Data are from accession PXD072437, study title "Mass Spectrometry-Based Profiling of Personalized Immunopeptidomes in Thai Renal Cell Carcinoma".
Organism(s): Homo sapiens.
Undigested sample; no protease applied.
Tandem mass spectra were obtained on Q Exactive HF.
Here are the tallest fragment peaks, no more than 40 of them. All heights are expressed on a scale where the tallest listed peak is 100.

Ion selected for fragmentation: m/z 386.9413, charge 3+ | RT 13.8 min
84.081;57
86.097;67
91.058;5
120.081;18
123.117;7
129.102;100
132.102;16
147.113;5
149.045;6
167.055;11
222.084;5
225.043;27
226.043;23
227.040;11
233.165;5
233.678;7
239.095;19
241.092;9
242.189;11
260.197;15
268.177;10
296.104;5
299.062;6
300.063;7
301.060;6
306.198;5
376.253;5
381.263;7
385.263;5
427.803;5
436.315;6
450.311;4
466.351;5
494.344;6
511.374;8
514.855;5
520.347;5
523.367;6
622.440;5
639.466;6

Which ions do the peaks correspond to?
132.102 (y1+) | 260.197 (y2+) | 520.347 (y4+) | 381.263 (y6++) | 511.374 (b4+) | 639.466 (b5+) | 450.311 (b7++) | 268.177 (b2-NH3+) | 494.344 (b4-NH3+) | 622.440 (b5-NH3+) | 385.263 (b6-NH3++) | 84.081 (imm K-NH3) | 86.097 (imm L/I) | 120.081 (imm F)

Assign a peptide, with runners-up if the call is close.
KRILKFLKL
Probability correct: 0.99

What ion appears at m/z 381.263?
What appears at m/z 381.263 is y6++, namely the last 6 residues (LKFLKL), charge 2+.